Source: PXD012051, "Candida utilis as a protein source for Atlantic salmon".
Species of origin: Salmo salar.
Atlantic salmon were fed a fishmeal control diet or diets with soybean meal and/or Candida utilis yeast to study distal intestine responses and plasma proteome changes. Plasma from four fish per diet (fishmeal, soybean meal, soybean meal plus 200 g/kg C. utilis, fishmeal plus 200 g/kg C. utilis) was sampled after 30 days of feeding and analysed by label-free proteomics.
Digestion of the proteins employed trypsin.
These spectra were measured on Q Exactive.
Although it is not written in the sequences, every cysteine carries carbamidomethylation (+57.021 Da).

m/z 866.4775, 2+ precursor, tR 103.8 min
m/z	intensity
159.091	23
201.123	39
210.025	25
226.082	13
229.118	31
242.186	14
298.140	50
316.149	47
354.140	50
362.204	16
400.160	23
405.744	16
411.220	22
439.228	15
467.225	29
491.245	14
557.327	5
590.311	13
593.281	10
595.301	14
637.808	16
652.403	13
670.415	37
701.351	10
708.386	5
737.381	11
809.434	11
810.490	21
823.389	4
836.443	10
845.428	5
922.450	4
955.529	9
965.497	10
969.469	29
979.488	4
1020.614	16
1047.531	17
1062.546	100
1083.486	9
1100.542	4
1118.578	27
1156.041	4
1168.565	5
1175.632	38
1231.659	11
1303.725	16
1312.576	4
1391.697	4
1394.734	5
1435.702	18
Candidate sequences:
* DISLKLPEVFVEGSAK	almost certain, 99%
Modified residues: none | Formula: C79H130N18O25 | Theoretical neutral mass: 1730.9455 Da | Precursor mass error: -2.9 ppm | Explained intensity: 52% | Backbone bonds with an ion: 11 of 15 | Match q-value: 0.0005 | Precursor neutral mass: 1730.940 Da | Residues the ladder does not order: D1-I2, G13-K16
What each peak is:
201.123 a2
229.118 b2
242.186 int(LK)
298.140 b3-H2O
316.149 b3
362.204 y4
411.220 b4-H2O
491.245 y5
557.327 b5
590.311 y6
652.403 b6-H2O
670.415 b6
701.351 int(PEVFVE)
737.381 y7
836.443 y8
965.497 y9
1062.546 y10
1175.632 y11
1303.725 y12